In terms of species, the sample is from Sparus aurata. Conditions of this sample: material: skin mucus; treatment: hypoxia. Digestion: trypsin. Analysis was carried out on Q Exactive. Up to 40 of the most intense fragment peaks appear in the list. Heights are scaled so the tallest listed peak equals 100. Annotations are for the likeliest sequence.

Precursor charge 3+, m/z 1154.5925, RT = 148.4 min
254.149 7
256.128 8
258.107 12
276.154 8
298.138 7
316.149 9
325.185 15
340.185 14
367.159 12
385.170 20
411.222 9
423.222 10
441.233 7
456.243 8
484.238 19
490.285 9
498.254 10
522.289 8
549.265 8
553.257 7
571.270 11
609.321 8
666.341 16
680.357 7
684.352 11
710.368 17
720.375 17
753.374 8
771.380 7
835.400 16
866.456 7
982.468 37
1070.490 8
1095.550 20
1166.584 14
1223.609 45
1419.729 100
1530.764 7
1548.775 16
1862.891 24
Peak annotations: 276.15 (y2), 490.29 (y4), 720.38 (y6), 835.40 (y7), 982.47 (y8), 1095.55 (y9), 1166.58 (y10), 1223.61 (y11), 1419.73 (y13), 710.37 (y13++), 1548.78 (y14), 1862.89 (y17), 316.15 (b3), 1530.76 (y14-H2O), 298.14 (b3-H2O), 385.17 (b4-H2O), 484.24 (b5-H2O), 571.27 (b6-H2O), 684.35 (b7-H2O), 771.38 (b8-H2O), 254.15 (int. PVG), 256.13 (int. ASP), 258.11 (int. EQ), 325.19 (int. PVGA), 340.19 (int. PIE), 441.23 (int. PIET)
Proposed peptide: N(+0.98)ISSVSISLASPIETVGEQEPVGAIFDTETLEK
Confidence: good, 90%
Modified residues: deamidation on N1
Monoisotopic mass: 3460.7349 Da
Error: +6.0 ppm
Bonds covered: 12 of 32
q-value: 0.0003
Protein: Desmoplakin b (LOC115591463, A0A671W225)
Residues: 4402-4434
Order not fixed by the main ion series: N1-S3, S4-V16, G17-Q19, P21-V22, T28-E29, T30-L31, E32-K33